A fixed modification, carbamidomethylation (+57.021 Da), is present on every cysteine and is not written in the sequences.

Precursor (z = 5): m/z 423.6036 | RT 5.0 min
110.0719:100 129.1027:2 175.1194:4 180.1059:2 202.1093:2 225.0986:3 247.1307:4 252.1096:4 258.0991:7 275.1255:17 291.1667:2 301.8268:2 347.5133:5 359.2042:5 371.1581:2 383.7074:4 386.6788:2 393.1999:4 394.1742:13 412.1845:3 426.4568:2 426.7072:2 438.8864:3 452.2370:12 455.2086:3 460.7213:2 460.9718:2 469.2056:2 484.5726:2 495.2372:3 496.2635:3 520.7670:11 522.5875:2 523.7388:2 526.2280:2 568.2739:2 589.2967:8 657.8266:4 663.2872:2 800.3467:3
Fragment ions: y1 at 175.1194, y3 at 359.2042, y3^2+ at 180.1059, y4 at 496.2635, y6^2+ at 383.7074, y7^2+ at 452.2370, y7^3+ at 301.8268, y8^2+ at 520.7670, y8^3+ at 347.5133, y9^2+ at 589.2967, y9^3+ at 393.1999, y10^2+ at 657.8266, y10^3+ at 438.8864, y11^3+ at 484.5726, y12^3+ at 522.5875, y13^3+ at 568.2739, b2 at 275.1255, b3 at 412.1845, b5 at 663.2872, b6 at 800.3467, b7^2+ at 469.2056, b3-H2O at 394.1742, a2 at 247.1307, int. HN at 252.1096, int. HHHN at 526.2280, immonium H at 110.0719
Assignment: HHHHNHHHHHNRHPSR (99%)
Precursor error: +4.3 ppm
Protein match: Prickle planar cell polarity protein 3 (PRICKLE3, O43900)
Residues: 513-528
Species: Homo sapiens
Residues whose order the peaks leave open: N11-R12, P14-S15

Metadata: Source species: Homo sapiens. The sample: strain: U2OS; material: cells; method: Q Exactive HF; fraction: F5. The protease here was trypsin. The fragmentation method was HCD.